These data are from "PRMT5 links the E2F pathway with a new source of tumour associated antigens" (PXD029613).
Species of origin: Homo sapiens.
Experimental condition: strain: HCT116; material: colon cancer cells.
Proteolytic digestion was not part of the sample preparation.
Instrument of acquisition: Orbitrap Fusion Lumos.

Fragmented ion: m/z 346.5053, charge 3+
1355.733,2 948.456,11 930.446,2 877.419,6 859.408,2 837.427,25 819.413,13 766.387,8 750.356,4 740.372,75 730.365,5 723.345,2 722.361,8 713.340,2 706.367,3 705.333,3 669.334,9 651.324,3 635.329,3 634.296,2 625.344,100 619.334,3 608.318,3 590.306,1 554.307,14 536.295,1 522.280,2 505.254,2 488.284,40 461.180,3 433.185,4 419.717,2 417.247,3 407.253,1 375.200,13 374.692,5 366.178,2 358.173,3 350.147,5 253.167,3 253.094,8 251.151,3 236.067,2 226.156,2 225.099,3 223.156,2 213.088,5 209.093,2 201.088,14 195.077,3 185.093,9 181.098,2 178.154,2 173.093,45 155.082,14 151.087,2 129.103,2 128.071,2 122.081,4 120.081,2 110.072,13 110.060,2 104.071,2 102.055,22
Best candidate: AEPDHLREA
How sure: 99%
Close rivals: -
Matched intensity: 77%
Protein match: Dual specificity protein phosphatase 12 (DUSP12, Q9UNI6)
Position in protein: 43-51
Taxon: Homo sapiens
Ion assignments:
1355.733,2(unassigned) 948.456,11(b8) 930.446,2(b8-H2O) 877.419,6(unassigned) 859.408,2(unassigned) 837.427,25(y7) 819.413,13(b7) 766.387,8(unassigned) 750.356,4(unassigned) 740.372,75(y6) 730.365,5(unassigned) 723.345,2(y6-NH3) 722.361,8(y6-H2O) 713.340,2(unassigned) 706.367,3(unassigned) 705.333,3(unassigned) 669.334,9(unassigned) 651.324,3(unassigned) 635.329,3(unassigned) 634.296,2(unassigned) 625.344,100(y5) 619.334,3(internal PDHLR) 608.318,3(y5-NH3) 590.306,1(unassigned) 554.307,14(unassigned) 536.295,1(internal HLRE) 522.280,2(internal DHLR) 505.254,2(unassigned) 488.284,40(y4) 461.180,3(unassigned) 433.185,4(unassigned) 419.717,2(unassigned) 417.247,3(unassigned) 407.253,1(internal HLR) 375.200,13(y3) 374.692,5(unassigned) 366.178,2(internal DHL) 358.173,3(y3-NH3) 350.147,5(internal PDH) 253.167,3(unassigned) 253.094,8(internal DH) 251.151,3(internal HL) 236.067,2(unassigned) 226.156,2(unassigned) 225.099,3(internal DH-CO) 223.156,2(internal HL-CO) 213.088,5(internal PD) 209.093,2(unassigned) 201.088,14(b2) 195.077,3(unassigned) 185.093,9(internal PD-CO) 181.098,2(unassigned) 178.154,2(unassigned) 173.093,45(a2) 155.082,14(unassigned) 151.087,2(unassigned) 129.103,2(unassigned) 128.071,2(unassigned) 122.081,4(unassigned) 120.081,2(unassigned) 110.072,13(imm. H) 110.060,2(unassigned) 104.071,2(unassigned) 102.055,22(imm. E)